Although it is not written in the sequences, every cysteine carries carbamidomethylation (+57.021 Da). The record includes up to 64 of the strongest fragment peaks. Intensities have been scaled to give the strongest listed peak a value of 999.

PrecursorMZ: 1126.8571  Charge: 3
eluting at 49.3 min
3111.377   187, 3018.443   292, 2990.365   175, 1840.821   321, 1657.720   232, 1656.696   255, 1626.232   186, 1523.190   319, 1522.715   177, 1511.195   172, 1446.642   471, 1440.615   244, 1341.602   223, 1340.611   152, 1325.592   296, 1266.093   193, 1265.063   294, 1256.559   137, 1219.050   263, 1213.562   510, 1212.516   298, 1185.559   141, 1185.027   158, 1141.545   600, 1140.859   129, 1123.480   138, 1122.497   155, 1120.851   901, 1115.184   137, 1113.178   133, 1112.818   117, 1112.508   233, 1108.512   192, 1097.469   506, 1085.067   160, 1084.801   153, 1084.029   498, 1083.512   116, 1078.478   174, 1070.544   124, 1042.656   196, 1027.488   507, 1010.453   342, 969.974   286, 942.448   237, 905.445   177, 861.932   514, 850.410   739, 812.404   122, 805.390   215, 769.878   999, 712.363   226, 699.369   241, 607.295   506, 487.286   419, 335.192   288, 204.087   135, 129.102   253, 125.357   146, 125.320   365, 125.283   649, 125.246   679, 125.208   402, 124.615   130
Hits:
#1 KTEKPDQDRDPIDALSEDLDSCPSTTETSK, 99%
Mods: only the fixed ones
Chemical formula: C137H224N38O59S
Precursor mass error: +2.3 ppm
Explained intensity: 63%
Bond coverage: 16 of 29
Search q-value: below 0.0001
Peak labels: y1-H2O 129.102 | y3 335.192 | b4 487.286 | b10^2 607.295 | b6 699.369 | b12^2 712.363 | b13^2 769.878 | b14^2 805.390 | y8 850.410 | b15^2 861.932 | b16^2 905.445 | b8 942.448 | b17^2 969.974 | y9 1010.453 | b18^2 1027.488 | y20^2 1083.512 | b19^2 1084.029 | y10 1097.469 | p-H2O^3 1120.851 | b20^2 1141.545 | y11 1212.516 | b10 1213.562 | y22^2 1219.050 | b22-NH3^2 1256.559 | b22^2 1265.063 | y12 1325.592 | y24^2 1340.611 | y13 1440.615 | y26^2 1446.642 | b27^2 1522.715 | y15 1656.696 | y17 1840.821

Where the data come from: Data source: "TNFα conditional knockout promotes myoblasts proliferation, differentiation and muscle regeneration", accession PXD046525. This sample is of Mus musculus origin. Sample conditions: material: primary myoblasts; genotype: floxed control (Tnf flox); time: 2 days differentiation; extract: cytoplasmic protein fraction. The digestion used trypsin. MS2 spectra: HCD, acquired on Orbitrap Exploris 480.